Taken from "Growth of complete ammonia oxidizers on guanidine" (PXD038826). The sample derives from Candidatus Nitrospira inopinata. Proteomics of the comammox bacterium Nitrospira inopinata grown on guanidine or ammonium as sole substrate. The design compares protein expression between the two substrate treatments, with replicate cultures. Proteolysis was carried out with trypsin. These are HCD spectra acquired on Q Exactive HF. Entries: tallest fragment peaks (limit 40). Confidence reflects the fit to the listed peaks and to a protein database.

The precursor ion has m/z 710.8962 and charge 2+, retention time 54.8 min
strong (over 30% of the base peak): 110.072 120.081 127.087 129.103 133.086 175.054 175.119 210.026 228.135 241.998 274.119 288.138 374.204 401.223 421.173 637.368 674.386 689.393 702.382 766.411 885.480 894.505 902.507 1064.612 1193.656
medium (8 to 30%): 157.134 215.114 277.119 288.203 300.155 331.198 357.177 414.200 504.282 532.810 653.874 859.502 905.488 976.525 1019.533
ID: (carb)-ALEGLKEYVSIR, 0.85
Calculated mass: 1419.7722 Da | Mass error: +4.0 ppm | Matched intensity: 35% | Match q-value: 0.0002 | Protein: Putative Periplasmic chaperone Skp (NITINOP_2831, A0A0S4KZB8) | Position in protein: 52-63
Fragment assignments:
175.119 → y1
288.203 → y2
637.368 → y5
766.411 → y6
894.505 → y7
1064.612 → y9
532.810 → y9^2
1193.656 → y10
653.874 → y11^2
228.135 → b2
357.177 → b3
414.200 → b4
702.382 → p-17^2
300.155 → internal-LEG